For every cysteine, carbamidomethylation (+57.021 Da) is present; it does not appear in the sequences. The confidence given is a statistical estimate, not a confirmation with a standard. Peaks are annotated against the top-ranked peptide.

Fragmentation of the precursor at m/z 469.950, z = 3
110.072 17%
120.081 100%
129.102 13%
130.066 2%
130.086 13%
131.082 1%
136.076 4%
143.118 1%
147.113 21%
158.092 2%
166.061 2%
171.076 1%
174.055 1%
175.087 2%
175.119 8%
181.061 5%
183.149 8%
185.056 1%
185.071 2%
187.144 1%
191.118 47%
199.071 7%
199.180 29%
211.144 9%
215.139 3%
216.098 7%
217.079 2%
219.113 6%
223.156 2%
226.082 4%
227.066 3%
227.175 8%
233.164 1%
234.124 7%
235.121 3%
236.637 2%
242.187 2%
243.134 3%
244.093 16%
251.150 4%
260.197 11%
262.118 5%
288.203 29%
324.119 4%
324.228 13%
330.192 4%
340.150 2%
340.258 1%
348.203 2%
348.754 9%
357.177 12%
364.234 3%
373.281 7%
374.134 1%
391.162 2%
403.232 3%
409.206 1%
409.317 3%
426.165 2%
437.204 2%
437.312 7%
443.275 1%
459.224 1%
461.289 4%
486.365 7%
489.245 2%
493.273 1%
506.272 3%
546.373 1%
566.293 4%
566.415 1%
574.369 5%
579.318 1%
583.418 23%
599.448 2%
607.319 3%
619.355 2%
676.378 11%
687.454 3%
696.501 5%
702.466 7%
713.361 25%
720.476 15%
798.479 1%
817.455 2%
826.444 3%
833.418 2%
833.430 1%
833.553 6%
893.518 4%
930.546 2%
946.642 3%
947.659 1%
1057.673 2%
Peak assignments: {"y1 +K": 147.113, "y2 +L": 260.197, "y3 +I": 373.281, "y3 2+": 187.144, "y4 +I": 486.365, "y5 +P": 583.418, "y6 +H": 720.476, "y7 +I": 833.553, "y8 +L": 946.642, "b2 +AF": 219.113, "y1-H2O": 129.102, "y1-NH3": 130.086, "y2-H2O": 242.187, "y9-H2O": 1057.673, "a2": 191.118, "int(PI-CO)": 183.149, "int(LI-CO)": 199.180, "int(PI)": 211.144, "int(EL-CO)": 215.139, "int(NE-CO)": 216.098, "int(IH-CO)": 223.156, "int(NE-H2O)": 226.082, "int(LI)": 227.175, "int(FN-CO)": 234.124, "int(HP)": 235.121, "int(EL)": 243.134, "int(NE)": 244.093, "int(IH)": 251.150, "int(FN)": 262.118, "int(PII)": 324.228, "int(IIL)": 340.258, "int(IHP)": 348.203, "int(NEL)": 357.177, "int(LIH)": 364.234, "int(FNE)": 391.162, "int(PIIL)": 437.312, "int(LIHP)": 461.289, "int(ELIH)": 493.273, "imm H": 110.072, "imm F": 120.081}
Sequences that fit: {"AFNELIHPIILK": "confident"}
Formula: C68H110N16O16 | Explained intensity: 69% | Backbone bonds with an ion: 9 of 11 | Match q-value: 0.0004 | Measured neutral mass: 1406.828 Da

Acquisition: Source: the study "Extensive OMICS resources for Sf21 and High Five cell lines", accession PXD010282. The study's record names Spodoptera frugiperda and Trichoplusia ni. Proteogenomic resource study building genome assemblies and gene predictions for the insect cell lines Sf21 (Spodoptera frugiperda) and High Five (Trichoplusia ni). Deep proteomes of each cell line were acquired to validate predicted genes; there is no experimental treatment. Proteins were proteolysed with trypsin. The peak lists were processed by MaxQuant, which moves fragments of known charge to their 1+ m/z.